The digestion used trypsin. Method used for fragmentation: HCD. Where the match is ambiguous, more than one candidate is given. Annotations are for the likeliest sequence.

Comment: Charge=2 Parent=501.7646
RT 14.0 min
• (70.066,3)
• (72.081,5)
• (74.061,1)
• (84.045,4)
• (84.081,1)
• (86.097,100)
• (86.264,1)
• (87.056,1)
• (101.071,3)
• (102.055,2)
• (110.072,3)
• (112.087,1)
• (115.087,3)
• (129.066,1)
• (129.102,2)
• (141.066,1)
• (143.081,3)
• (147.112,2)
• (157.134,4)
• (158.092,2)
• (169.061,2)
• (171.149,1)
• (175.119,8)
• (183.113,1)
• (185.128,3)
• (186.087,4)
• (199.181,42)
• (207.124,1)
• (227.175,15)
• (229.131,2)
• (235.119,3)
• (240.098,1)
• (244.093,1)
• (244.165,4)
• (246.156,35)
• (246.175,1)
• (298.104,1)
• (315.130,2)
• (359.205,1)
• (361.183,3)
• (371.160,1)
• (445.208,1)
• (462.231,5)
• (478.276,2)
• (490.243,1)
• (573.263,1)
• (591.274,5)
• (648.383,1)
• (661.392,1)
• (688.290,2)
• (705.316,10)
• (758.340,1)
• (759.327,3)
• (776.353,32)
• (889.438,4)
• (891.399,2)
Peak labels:
- 86.097: imm(L/I)
- 199.181: a2
- 246.156: y2
- 776.353: y7
- 227.175: b2
- 705.316: y6
- 175.119: y1
- 462.231: y4
- 591.274: y5
- 157.134: internal-LA-CO
- 84.045: imm(E-H2O)
- 889.438: y8
- 186.087: internal-AN
- 361.183: y3
- 185.128: internal-LA
- 759.327: y7-NH3
- 158.092: y1-NH3
- 688.290: y6-NH3
- 229.131: y2-NH3
- 315.130: internal-ANE
- 102.055: imm(E)
- 244.093: internal-NE
- 87.056: imm(N)
- 74.061: imm(T)
- 112.087: imm(R-NH3)
- 573.263: y5-H2O
- 445.208: y4-NH3
- 758.340: y7-H2O
Rank 1: LLANETDAR
Estimated probability: 0.99
Mods: none
Chemical formula: C41H71N13O16
Monoisotopic mass: 1001.5142 Da
Precursor mass error: +0.5 ppm